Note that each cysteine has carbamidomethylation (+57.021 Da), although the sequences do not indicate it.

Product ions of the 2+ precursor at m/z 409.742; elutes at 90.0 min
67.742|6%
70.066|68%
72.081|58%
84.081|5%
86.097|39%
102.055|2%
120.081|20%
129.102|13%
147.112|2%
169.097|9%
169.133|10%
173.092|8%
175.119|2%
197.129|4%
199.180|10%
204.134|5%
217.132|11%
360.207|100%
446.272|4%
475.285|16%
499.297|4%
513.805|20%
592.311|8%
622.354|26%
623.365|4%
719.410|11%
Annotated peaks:
70.066 → immonium P
72.081 → immonium V
84.081 → immonium K-NH3
86.097 → immonium L/I
120.081 → immonium F
129.102 → y1-H2O
147.112 → y1
169.133 → a2
197.129 → b2
204.134 → y2
360.207 → y7²⁺
475.285 → y5
622.354 → y6
719.410 → y7
Candidate sequences:
#1 VPFGTIGK | 0.70
#2 VPFGTLGK | 0.25
Mass alone cannot separate the I and L versions.

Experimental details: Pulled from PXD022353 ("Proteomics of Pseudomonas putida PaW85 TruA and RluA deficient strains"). Organism: Pseudomonas putida KT2440. Conditions of this sample: strain: PaW85 (KT2440 isogenic); material: whole cells; genotype: wild type; medium: M9 glucose + casamino acids; time: mid-log phase. The proteins were cleaved with trypsin. MS used: LTQ Orbitrap XL.